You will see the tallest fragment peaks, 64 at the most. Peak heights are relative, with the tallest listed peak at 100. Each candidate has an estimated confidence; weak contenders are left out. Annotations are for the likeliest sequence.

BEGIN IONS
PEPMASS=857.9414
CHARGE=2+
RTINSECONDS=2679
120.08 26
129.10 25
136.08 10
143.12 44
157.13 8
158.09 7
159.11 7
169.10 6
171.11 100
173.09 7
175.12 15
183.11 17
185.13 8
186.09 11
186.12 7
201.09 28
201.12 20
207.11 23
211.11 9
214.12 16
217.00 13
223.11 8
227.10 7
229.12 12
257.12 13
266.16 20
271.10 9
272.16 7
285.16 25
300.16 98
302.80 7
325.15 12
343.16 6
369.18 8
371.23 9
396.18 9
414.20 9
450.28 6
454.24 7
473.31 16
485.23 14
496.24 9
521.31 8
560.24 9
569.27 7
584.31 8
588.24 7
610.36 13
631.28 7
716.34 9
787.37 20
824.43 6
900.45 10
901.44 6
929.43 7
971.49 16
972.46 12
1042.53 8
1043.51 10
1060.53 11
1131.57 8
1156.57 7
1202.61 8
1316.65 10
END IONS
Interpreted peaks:
* 473.31 = y5
* 610.36 = y6
* 1060.53 = y10
* 1131.57 = y11
* 1202.61 = y12
* 1316.65 = y13
* 171.11 = b2
* 300.16 = b3
* 584.31 = b6
* 1042.53 = y10-H2O
* 1043.51 = y10-NH3
* 496.24 = b5-NH3
* 143.12 = a2
* 272.16 = a3
* 157.13 = int(AL-CO)
* 158.09 = int(NA-CO)
* 173.09 = int(AE-CO)
* 185.13 = int(AL)
* 186.09 = int(NA)
* 186.12 = int(VN-CO)
* 201.09 = int(AE)
* 201.12 = int(EV-CO)
* 211.11 = int(EV-H2O)
* 214.12 = int(VN)
* 229.12 = int(EV)
* 257.12 = int(NAA)
* 266.16 = int(HK)
* 285.16 = int(VNA)
* 414.20 = int(AEVN)
* 450.28 = int(HKAL)
* 454.24 = int(STHK)
* 120.08 = immonium F
Peptide: VAEVNAAFDSTHKALAA
Match probability: 99%
Other possibilities: n/a
PTMs: none | Calculated monoisotopic mass: 1713.8686 Da | Mass error: -0.2 ppm | Backbone bonds with an ion: 8 of 16 | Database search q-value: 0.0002

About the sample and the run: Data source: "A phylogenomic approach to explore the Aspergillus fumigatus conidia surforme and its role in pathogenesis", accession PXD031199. Sample details: material: conidial surface peptides (trypsin shaving); medium: potato dextrose agar. Protein digestion was performed with trypsin. MS instrument: Q Exactive HF.